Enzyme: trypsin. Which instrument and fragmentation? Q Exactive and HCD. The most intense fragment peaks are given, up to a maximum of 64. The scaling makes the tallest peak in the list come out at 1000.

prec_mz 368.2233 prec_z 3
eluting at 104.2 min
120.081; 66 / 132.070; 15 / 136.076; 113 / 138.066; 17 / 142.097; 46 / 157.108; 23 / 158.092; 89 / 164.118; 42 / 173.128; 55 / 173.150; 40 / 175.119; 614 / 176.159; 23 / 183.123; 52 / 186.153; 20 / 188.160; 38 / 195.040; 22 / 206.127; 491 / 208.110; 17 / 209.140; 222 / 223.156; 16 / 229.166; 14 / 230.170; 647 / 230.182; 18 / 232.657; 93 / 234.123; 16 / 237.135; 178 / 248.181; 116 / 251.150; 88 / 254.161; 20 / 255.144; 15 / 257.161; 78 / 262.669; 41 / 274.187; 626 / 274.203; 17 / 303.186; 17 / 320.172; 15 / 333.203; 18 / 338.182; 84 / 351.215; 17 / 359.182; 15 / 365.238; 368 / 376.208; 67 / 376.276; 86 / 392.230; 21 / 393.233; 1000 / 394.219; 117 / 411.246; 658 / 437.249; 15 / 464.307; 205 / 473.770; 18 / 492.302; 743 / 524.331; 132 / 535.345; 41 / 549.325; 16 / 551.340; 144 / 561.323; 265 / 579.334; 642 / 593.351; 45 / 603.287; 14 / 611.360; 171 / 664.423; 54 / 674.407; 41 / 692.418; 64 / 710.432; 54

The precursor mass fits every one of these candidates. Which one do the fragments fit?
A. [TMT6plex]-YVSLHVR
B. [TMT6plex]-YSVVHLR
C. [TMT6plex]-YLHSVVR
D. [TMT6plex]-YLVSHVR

A fits best. b and y ions matched to peaks: 12 for A, 6 for B, 4 for C and 7 for D.

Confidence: near certain
Annotation: 393.233 is b1; 492.302 is b2; 411.246 is y3; 230.170 is cleaved tag; 579.334 is b3; 274.187 is y2; 175.119 is y1; 206.127 is y3++; 365.238 is a1; 561.323 is b3-H2O; 209.140 is int(HV-CO); 464.307 is a2; 237.135 is int(HV); 611.360 is y5; 551.340 is a3; 524.331 is y4; 394.219 is y3-NH3; 136.076 is imm(Y); 158.092 is y1-NH3; 251.150 is int(LH); 338.182 is int(SLH); 257.161 is y2-NH3; 692.418 is b4; 710.432 is y6; 664.423 is a4; 593.351 is y5-H2O; 262.669 is y4++; 674.407 is b4-H2O; 157.108 is y1-H2O; 223.156 is int(LH-CO); 320.172 is int(SLH-H2O); 437.249 is int(VSLH)